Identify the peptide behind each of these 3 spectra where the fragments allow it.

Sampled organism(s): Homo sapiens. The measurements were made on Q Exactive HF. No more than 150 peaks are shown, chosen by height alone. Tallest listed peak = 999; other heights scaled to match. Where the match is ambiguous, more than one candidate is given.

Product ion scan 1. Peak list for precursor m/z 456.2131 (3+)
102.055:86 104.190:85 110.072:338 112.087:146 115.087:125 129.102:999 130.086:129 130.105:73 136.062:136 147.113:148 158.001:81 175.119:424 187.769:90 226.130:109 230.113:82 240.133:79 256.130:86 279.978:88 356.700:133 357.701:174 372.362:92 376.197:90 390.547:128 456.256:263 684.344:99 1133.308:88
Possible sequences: unidentified

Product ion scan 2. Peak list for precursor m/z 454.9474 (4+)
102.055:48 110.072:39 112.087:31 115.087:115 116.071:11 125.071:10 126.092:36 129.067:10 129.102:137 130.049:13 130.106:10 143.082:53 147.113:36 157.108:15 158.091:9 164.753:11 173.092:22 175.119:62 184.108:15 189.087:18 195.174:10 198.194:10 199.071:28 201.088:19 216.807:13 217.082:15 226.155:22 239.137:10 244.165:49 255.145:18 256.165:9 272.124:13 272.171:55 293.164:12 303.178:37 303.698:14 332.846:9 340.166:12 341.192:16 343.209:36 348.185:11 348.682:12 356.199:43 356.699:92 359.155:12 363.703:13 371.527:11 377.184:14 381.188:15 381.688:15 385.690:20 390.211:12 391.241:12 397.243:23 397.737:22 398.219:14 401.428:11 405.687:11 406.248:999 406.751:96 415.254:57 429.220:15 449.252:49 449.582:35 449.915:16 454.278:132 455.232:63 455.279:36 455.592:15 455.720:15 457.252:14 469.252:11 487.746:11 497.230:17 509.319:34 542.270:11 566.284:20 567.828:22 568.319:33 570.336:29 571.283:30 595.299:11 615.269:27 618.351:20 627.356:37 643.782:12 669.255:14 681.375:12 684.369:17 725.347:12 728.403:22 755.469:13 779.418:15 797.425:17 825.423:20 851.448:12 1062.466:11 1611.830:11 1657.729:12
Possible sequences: unknown

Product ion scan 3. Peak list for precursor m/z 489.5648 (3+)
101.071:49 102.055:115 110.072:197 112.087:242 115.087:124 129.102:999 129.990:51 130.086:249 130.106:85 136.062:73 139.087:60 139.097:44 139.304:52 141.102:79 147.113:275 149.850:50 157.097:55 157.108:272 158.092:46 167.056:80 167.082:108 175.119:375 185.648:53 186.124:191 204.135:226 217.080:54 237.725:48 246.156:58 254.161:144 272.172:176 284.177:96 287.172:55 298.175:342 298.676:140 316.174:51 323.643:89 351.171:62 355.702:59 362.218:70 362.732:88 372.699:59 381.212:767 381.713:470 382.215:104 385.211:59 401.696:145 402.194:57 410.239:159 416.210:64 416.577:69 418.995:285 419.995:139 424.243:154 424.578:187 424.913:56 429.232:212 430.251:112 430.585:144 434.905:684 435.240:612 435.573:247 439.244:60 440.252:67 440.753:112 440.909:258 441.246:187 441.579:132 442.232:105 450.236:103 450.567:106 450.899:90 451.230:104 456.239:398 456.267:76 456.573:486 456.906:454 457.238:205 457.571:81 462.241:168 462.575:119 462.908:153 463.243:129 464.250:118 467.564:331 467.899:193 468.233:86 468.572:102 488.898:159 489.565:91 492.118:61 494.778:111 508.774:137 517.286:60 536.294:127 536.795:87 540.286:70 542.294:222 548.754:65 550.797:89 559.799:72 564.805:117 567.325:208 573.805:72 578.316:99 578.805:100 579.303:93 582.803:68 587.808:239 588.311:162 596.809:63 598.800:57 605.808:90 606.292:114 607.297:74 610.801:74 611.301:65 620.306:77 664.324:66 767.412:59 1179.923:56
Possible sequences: no peptide assigned